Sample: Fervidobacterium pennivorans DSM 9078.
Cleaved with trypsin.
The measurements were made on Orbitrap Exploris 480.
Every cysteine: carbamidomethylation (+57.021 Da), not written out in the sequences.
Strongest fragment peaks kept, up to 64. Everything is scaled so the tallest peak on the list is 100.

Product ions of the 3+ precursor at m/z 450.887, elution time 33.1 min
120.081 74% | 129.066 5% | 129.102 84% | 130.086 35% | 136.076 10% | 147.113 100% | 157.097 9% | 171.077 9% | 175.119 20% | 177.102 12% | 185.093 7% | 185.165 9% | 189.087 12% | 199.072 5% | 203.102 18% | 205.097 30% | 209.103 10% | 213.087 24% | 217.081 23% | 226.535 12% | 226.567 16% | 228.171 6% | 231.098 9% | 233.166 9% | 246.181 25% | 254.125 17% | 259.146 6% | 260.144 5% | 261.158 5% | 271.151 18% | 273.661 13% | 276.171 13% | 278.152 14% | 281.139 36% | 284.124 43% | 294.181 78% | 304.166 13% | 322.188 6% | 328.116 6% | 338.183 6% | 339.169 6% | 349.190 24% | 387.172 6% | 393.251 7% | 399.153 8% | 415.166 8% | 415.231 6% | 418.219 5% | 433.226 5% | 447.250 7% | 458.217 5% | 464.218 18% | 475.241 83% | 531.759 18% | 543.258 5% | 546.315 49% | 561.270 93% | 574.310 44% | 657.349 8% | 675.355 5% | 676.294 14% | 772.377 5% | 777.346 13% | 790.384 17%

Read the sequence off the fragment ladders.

Charge 3+ and m/z 450.887 put the neutral mass of the precursor at 1349.639 Da.

y series read C-terminus first; origin at water plus a proton (19.018):
y1 147.113: +128.095 = K
y2 278.152: +131.039 = M
y3 349.190: +71.038 = A
y4 464.218: +115.028 = D
y5 561.270: +97.052 = P
y6 676.294: +115.024 = D
y7 777.346: +101.052 = T
Taking the last y ion from MH+ leaves 573.30 = a gap (residues unknown)

Stepping through the b ions from the N-terminus, beginning from a proton (1.007):
b2 271.151: +270.144 = a gap that fits N + R (order open)
b3 418.219: +147.068 = F
b4 475.241: +57.022 = G
b5 574.310: +99.069 = V
b6 675.355: +101.045 = T
b7 790.384: +115.029 = D

That gives [270.144 Da]FGVTDPDAMK; these steps do not settle the rest.

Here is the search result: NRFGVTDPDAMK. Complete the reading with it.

Gap 270.144 -> NR (270.144)
The whole peptide comes to 1349.640 Da, against 1349.639 measured.

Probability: 0.99
Peaks accounted for:
120.081: immonium F
129.102: y1-H2O
130.086: y1-NH3
147.113: y1
157.097: int(GV)
177.102: int(FG-CO)
185.093: int(DP-CO)
189.087: int(TD-CO)
199.072: int(TD-H2O)
205.097: int(FG)
213.087: int(DP)
217.081: int(TD)
254.125: b2-NH3
260.144: y2-H2O
271.151: b2
278.152: y2
281.139: y5++
284.124: int(PDA)
304.166: int(FGV)
328.116: int(DPD)
338.183: b6++
349.190: y3
399.153: int(DPDA)
415.166: int(PDAM)
418.219: b3
458.217: b4-NH3
464.218: y4
475.241: b4
543.258: y5-H2O
546.315: a5
561.270: y5
574.310: b5
657.349: b6-H2O
675.355: b6
676.294: y6
772.377: b7-H2O
777.346: y7
790.384: b7